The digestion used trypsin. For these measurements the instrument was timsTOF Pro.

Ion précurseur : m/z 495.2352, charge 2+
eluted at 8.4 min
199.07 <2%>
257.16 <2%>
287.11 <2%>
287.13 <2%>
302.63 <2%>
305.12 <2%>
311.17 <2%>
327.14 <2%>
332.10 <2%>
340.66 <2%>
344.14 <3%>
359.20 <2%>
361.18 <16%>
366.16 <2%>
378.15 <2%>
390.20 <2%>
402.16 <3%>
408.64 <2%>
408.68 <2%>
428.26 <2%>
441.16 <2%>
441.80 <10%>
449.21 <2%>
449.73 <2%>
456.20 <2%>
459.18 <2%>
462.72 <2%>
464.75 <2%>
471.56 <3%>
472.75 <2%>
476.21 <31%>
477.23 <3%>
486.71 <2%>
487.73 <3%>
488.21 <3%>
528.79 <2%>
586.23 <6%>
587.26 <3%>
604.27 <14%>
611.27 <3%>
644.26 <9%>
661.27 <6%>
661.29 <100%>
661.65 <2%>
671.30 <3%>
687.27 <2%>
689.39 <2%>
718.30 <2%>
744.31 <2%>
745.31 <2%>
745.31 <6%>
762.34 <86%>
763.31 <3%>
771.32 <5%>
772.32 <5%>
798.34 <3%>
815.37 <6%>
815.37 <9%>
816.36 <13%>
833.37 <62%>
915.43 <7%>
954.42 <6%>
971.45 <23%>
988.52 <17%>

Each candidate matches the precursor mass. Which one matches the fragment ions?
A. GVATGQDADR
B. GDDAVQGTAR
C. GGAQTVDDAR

The answer is A. How many b and y ions does each candidate match? 7 for A, 2 for B and 4 for C.

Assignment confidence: 99%
Ion assignments: TGQ internal = 287.13 | y5++ = 302.63 | b4-H2O = 311.17 | y3 = 361.18 | TGQD internal = 402.16 | y8-NH3++ = 408.68 | y4-NH3 = 459.18 | y4 = 476.21 | y5 = 604.27 | b7-H2O = 611.27 | y6-NH3 = 644.26 | y6 = 661.29 | y7-NH3 = 745.31 | y7 = 762.34 | y8-NH3 = 816.36 | y8 = 833.37 | y9-NH3 = 915.43